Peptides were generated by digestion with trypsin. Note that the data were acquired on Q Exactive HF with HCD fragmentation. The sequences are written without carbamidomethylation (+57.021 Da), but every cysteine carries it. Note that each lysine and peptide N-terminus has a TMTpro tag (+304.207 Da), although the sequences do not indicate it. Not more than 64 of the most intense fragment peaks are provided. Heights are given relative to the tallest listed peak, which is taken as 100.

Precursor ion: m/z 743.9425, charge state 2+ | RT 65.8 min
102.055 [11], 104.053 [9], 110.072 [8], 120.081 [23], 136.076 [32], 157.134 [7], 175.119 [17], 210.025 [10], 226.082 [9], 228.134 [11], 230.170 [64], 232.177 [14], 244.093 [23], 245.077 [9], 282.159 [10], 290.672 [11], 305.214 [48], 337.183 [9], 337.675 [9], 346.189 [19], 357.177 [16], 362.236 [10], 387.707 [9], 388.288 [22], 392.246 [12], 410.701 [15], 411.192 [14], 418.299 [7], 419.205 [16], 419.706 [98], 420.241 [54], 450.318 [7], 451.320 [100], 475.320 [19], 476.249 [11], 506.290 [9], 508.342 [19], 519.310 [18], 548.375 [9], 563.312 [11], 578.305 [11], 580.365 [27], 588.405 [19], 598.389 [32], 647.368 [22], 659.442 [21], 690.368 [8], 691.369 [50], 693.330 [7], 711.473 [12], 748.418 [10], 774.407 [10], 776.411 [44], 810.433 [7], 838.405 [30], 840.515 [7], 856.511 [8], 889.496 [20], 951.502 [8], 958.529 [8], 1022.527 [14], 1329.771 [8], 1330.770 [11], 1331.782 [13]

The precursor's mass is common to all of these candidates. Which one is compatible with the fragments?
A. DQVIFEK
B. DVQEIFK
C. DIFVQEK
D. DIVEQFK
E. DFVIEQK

Candidate B: DVQEIFK.

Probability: 0.99
Labelled peaks:
102.055 immonium E
120.081 immonium F
305.214 whole tag
357.177 internal VQE
392.246 a1+
420.241 b1+
451.320 y1+
519.310 b2+
598.389 y2+
647.368 b3+
711.473 y3+
748.418 a4+
776.411 b4+
840.515 y4+
889.496 b5+